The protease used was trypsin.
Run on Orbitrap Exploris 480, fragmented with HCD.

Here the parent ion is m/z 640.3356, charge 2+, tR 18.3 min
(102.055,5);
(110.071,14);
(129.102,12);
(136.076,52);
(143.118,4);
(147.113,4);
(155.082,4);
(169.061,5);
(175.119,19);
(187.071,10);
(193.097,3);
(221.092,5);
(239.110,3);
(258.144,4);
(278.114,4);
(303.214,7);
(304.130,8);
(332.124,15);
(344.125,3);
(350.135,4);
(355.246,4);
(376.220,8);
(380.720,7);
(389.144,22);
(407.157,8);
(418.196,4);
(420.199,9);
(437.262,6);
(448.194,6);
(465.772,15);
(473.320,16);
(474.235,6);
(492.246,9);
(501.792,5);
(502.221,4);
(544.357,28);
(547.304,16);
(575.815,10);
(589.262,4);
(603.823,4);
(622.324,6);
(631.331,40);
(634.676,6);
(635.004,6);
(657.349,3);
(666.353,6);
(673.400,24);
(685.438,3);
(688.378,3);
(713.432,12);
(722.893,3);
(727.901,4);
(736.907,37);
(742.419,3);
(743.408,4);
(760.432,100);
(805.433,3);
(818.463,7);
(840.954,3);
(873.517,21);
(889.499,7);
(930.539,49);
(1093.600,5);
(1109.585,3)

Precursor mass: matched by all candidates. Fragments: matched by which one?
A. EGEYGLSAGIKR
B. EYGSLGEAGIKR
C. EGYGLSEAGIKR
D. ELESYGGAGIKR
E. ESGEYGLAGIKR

EGYGLSEAGIKR, listed as C.

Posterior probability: 0.99
What each peak is:
- 102.055: a(1)
- 136.076: imm. Y
- 169.061: b(2)-18
- 175.119: y(1)
- 187.071: b(2)
- 193.097: int. GY-28
- 221.092: int. GY
- 258.144: int. GLS
- 278.114: int. GYG
- 303.214: y(2)
- 332.124: b(3)-18
- 350.135: b(3)
- 380.720: y(7)(2+)
- 389.144: b(4)-18
- 407.157: b(4)
- 437.262: y(8)(2+)
- 465.772: y(9)(2+)
- 473.320: y(4)
- 544.357: y(5)
- 547.304: y(10)(2+)
- 575.815: y(11)(2+)
- 589.262: b(6)-18
- 631.331: p-18(2+)
- 673.400: y(6)
- 742.419: y(7)-18
- 743.408: y(7)-17
- 760.432: y(7)
- 873.517: y(8)
- 930.539: y(9)
- 1093.600: y(10)
Apparently also in the isolation window: RVVKTEPGYATELVTQK [z=3] - y(1) 147.113, b(3) 355.246, y(3) 376.220, b(6) 713.432, y(7) 818.463, y(8) 889.499, y(10) 1109.585